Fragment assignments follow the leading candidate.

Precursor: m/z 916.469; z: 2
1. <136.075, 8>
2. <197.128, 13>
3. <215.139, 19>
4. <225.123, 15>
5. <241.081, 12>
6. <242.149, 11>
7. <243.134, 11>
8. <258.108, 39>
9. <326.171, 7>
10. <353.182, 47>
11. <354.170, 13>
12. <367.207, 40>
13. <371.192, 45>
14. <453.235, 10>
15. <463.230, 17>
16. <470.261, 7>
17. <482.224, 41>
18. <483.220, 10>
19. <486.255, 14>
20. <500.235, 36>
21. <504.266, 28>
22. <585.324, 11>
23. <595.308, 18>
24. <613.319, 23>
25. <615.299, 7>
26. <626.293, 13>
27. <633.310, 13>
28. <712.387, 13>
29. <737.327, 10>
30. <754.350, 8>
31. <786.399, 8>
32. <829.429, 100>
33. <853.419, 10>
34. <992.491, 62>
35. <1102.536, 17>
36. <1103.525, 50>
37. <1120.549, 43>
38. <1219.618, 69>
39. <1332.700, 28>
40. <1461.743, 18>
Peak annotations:
ion	m/z
y3 +PDK[+8.0142]	367.207
y4 +H	504.266
y5 +E	633.310
y7 +PV	829.429
y8 +Y	992.491
y9 +Q	1120.549
y10 +V	1219.618
y11 +L	1332.700
y12 +E	1461.743
b2 +EL	243.134
b3 +Q	371.192
b4 +E	500.235
b5 +L	613.319
b6 +V	712.387
y4-H2O	486.255
y5-H2O	615.299
y9-H2O	1102.536
y9-NH3	1103.525
y13-H2O 2+	786.399
b2-H2O	225.123
b3-H2O	353.182
b4-H2O	482.224
b5-H2O	595.308
a2	215.139
a5	585.324
int. PV	197.128
int. LQ	242.149
int. QE	258.108
int. PVE	326.171
int. PVEH	463.230
int. QELV	470.261
immonium Y	136.075
b4-H2O 13C	483.220
Candidates:
1. ELQELVQYPVEHPDK[+8.0142] (confidence 99%)
PTMs: a heavy SILAC label on K15
Calculated monoisotopic mass: 1830.9243 Da
Cleavages seen: 10 of 14
Source protein: Transitional endoplasmic reticulum ATPase (VCP, P55072)
Location: 488-502
Taxon: Homo sapiens

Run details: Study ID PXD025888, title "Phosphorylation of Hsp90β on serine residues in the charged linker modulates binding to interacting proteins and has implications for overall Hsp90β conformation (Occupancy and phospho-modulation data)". Species sampled: Homo sapiens. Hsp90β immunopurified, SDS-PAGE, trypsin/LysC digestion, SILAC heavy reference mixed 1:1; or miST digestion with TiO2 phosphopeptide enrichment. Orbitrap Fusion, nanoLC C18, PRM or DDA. Source instrument: Orbitrap Fusion.